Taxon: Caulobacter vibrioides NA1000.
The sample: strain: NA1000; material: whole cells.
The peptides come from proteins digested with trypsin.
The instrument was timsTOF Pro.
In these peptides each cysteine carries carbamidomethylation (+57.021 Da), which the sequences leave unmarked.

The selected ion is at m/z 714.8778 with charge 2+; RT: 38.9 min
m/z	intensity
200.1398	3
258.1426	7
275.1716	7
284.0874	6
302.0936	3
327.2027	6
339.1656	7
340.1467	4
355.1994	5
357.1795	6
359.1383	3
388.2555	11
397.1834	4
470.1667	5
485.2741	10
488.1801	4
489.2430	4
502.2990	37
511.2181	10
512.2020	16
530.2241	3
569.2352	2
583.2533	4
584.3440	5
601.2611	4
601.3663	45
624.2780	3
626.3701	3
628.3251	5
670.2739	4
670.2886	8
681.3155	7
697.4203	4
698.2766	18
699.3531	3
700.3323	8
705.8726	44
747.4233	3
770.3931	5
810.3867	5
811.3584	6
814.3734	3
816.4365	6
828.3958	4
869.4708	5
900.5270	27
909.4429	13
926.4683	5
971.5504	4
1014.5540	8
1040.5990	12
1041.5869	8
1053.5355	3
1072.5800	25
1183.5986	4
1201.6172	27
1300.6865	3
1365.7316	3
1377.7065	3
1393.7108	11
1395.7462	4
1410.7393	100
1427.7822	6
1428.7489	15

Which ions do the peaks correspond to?
275.17 = y2 | 388.26 = y3 | 502.30 = y4 | 601.37 = y5 | 900.53 = y7 | 1072.58 = y9 | 1201.62 = y10 | 1300.69 = y11 | 357.18 = b3 | 828.40 = b7 | 258.14 = y2-17 | 485.27 = y4-17 | 584.34 = y5-17 | 697.42 = y6-17 | 1183.60 = y10-18 | 339.17 = b3-18 | 340.15 = b3-17 | 511.22 = b5-18 | 512.20 = b5-17 | 698.28 = b6-17 | 810.39 = b7-18 | 811.36 = b7-17 | 909.44 = b8-18 | 200.14 = a2 | 705.87 = parent-18^2 | 1428.75 = parent | 327.20 = int. LVN | 488.18 = int. EGDW

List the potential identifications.
QVEGDWLVNLQK
Certainty: 99%
Alternatives: -

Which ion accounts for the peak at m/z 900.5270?
Peak m/z 900.5270 -> y7: the last 7 residues (WLVNLQK), charge 1+.

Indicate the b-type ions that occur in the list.
b3 and b7.

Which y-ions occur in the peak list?
y2, y3, y4, y5, y7, y9, y10 and y11.